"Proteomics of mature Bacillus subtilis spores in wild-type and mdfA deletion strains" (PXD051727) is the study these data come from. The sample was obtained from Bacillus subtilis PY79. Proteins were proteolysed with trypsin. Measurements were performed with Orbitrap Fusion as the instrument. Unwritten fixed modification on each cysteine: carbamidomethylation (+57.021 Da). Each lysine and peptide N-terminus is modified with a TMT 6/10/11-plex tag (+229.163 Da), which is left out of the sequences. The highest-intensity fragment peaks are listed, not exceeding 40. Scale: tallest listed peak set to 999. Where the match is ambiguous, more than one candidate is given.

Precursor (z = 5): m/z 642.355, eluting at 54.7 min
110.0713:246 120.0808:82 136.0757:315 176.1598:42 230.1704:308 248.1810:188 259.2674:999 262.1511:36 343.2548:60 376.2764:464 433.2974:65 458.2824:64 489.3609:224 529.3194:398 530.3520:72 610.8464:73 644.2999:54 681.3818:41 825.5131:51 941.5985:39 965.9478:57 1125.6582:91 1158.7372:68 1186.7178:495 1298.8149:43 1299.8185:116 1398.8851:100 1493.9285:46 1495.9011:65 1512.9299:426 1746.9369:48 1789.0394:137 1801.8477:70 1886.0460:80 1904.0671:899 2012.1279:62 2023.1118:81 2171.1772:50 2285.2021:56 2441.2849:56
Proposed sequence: RTNKVEIVNFEDHENTGNYLK
Confidence in the match: highly likely
Modifications: only the fixed ones
Formula: C133[13C]12H230N35[15N]3O43
Monoisotopic mass: 3206.7293 Da
Matched intensity: 52%
Backbone bonds with an ion: 7 of 20
Organism: Bacillus subtilis
Neutral mass: 3206.739 Da
Residues whose order the peaks leave open: R1-I7, F10-E11, H13-Y19
Assigned peaks: immonium H at 110.0713, immonium F at 120.0808, immonium Y at 136.0757, intact tag at 230.1704, y1 at 376.2764, y2 at 489.3609, b4-NH3 at 941.5985, b7 at 1299.8185, b8 at 1398.8851, b9-NH3 at 1495.9011, b9 at 1512.9299, b11 at 1789.0394, b12-H2O at 1886.0460, b12 at 1904.0671, b13-H2O at 2023.1118